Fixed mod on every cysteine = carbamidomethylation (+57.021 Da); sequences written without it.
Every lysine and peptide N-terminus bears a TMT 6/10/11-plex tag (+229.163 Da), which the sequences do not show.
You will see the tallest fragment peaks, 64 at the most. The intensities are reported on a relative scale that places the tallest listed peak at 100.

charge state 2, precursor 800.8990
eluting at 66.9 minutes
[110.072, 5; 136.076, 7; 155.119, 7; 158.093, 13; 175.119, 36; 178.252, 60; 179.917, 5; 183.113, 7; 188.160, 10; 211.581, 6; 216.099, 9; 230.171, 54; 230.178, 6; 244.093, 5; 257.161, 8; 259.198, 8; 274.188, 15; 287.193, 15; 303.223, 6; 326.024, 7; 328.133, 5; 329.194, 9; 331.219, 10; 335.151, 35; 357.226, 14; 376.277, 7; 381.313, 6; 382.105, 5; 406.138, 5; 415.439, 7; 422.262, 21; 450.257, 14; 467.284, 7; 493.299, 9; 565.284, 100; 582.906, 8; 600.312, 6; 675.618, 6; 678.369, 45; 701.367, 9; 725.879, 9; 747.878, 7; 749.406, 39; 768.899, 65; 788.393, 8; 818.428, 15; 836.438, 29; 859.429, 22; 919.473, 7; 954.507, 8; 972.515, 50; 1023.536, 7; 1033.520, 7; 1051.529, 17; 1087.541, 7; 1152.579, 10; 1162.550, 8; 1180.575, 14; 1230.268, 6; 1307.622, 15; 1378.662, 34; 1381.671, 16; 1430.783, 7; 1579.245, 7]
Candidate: GYDLASTNEM[Oxidation]VR
Conf.: 99%
Mods: oxidation on M10
Theoretical neutral mass: 1599.7766 Da
Precursor error: +4.3 ppm
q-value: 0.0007
Organism: Desulfitobacterium hafniense
Neutral mass: 1599.783 Da
Stretches of unproven order: T7-N8
Ions assigned: 175.119 is y1+ +R, 274.188 is y2+ +V, 287.193 is b1+ +G, 450.257 is b2+ +Y, 565.284 is b3+ +D, 678.369 is b4+ +L, 749.406 is b5+ +A, 836.438 is b6+ +S, 1051.529 is b8+ +TN, 1180.575 is b9+ +E, 158.093 is y1-NH3+, 257.161 is y2-NH3+, 357.226 is y3-CH4SO+, 600.312 is y5-CH4SO+, 788.393 is y7-CH4SO+, 859.429 is y8-CH4SO+, 972.515 is y9-CH4SO+, 1087.541 is y10-CH4SO+, 818.428 is b6-H2O+, 919.473 is b7-H2O+, 1033.520 is b8-H2O+, 259.198 is a1+, 422.262 is a2+, 1023.536 is a8+, 1152.579 is a9+, 768.899 is prec-CH4SO++, 216.099 is TN internal, 244.093 is NE internal, 136.076 is Imm-Y, 230.171 is whole tag

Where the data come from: In terms of species, the sample is from Desulfitobacterium hafniense DCB-2. Sample details: strain: DCB-2; material: cells; extract: OFF-Gel peptide fraction; fraction: 01. Protein cleavage by trypsin. Recorded with HCD fragmentation (instrument: Orbitrap Fusion Lumos).